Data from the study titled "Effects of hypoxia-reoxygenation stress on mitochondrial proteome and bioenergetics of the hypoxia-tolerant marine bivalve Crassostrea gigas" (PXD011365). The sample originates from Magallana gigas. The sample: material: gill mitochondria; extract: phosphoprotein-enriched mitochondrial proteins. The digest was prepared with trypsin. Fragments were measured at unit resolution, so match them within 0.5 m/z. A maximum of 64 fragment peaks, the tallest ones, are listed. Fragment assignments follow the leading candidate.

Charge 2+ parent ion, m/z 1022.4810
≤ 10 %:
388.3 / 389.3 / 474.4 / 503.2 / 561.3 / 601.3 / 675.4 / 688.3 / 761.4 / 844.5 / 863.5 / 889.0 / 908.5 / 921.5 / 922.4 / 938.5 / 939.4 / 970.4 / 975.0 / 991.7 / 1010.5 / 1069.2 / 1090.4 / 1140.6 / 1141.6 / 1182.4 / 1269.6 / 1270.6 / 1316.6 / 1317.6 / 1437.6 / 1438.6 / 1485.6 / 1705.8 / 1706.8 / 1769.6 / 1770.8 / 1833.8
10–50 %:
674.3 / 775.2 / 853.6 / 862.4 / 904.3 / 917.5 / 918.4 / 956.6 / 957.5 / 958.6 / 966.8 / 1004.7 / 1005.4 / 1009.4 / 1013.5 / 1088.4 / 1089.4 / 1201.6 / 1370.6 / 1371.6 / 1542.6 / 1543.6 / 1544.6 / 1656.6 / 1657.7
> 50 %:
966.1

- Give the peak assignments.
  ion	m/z
y3	388.3
y4	503.2
b7	674.3
b7 isotope	675.4
y6	761.4
b8	775.2
y14^2	853.6
y7	862.4
y7 isotope	863.5
y15^2	889.0
b9	904.3
y16-18^2	908.5
y16^2	917.5
y17^2	966.1
y8	1009.4
y8 isotope	1010.5
p-18^2	1013.5
y9	1140.6
y9 isotope	1141.6
b11	1182.4
y10	1269.6
y10 isotope	1270.6
y11	1370.6
y11 isotope	1371.6
y12	1485.6
y13	1542.6
y13 isotope	1543.6
b15	1656.6
b15 isotope	1657.7
y14	1705.8
y14 isotope	1706.8
b16	1769.6
b16 isotope	1770.8
y16	1833.8

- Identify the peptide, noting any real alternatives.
  IPGAYGDTEMFTEEDIKK
Match probability: 0.99

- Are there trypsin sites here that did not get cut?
  After K17; 1 in total.

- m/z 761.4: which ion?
  m/z 761.4: y6, the last 6 residues (EEDIKK), charge 1+.

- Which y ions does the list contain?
  y3, y4, y6, y7, y8, y9, y10, y11, y12, y13, y14, y15, y16 and y17.

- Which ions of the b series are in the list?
  b7, b8, b9, b11, b15 and b16.